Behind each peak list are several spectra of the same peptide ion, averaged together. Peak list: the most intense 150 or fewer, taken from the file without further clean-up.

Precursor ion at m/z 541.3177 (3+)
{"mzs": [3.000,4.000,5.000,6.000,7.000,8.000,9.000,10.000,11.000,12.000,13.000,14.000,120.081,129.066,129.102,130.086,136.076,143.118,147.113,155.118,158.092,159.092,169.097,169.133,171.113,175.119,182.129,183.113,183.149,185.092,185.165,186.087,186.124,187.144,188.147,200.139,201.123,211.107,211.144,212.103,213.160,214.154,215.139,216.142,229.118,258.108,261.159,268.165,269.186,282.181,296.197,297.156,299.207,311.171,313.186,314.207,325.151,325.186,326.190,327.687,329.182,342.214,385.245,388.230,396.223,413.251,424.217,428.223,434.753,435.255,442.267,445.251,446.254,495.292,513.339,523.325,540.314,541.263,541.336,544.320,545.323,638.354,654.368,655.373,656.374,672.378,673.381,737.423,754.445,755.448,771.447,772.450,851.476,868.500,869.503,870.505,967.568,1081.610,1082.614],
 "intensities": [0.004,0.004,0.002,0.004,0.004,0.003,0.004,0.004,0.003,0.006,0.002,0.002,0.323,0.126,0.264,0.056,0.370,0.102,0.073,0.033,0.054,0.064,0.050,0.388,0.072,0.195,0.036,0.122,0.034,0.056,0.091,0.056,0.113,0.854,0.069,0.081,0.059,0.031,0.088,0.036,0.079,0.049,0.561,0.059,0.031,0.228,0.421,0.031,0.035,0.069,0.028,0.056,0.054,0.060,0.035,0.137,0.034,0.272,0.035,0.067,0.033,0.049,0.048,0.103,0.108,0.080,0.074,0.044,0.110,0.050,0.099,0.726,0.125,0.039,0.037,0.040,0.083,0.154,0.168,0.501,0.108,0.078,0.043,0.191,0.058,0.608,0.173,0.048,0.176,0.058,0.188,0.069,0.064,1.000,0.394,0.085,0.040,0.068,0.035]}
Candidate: TLVAGVNVPVQVGGGVR (almost certain)
PTMs: none; Formula: C71H124N22O21; Protein match: 1-(5-phosphoribosyl)-5-[(5-phosphoribosylamino)methylideneamino] imidazole-4-carboxamide isomerase (hisA, P10371); Protein positions: 67-83; Taxon: Escherichia coli; Order taken from the database: T1-L2, G14-V16
Fragment matches: int(AG) 129.066 | int(VA-CO) 143.118 | y1-NH3 158.092 | int(VA) 171.113 | y1 175.119 | int(LV-CO) 185.165 | a2 187.144 | a2 isotope 188.147 | int(LV) 213.160 | b2 215.139 | b2 isotope 216.142 | b3-H2O 296.197 | int(NVP) 311.171 | int(VNV) 313.186 | b3 314.207 | int(PVQ) 325.186 | int(PVQ) isotope 326.190 | b4 385.245 | y4 388.230 | y5-NH3 428.223 | y9^2 434.753 | y9^2 isotope 435.255 | b5 442.267 | y5 445.251 | y5 isotope 446.254 | b6-H2O 523.325 | y6 544.320 | y6 isotope 545.323 | b7-NH3 638.354 | b7 655.373 | b7 isotope 656.374 | y7 672.378 | y7 isotope 673.381 | b8-NH3 737.423 | b8 754.445 | b8 isotope 755.448 | y8 771.447 | y8 isotope 772.450 | y9 868.500 | y9 isotope 869.503 | y9 2nd isotope 870.505 | y10 967.568 | y11 1081.610 | y11 isotope 1082.614

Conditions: The sample derives from Escherichia coli. Ions fragmented via HCD.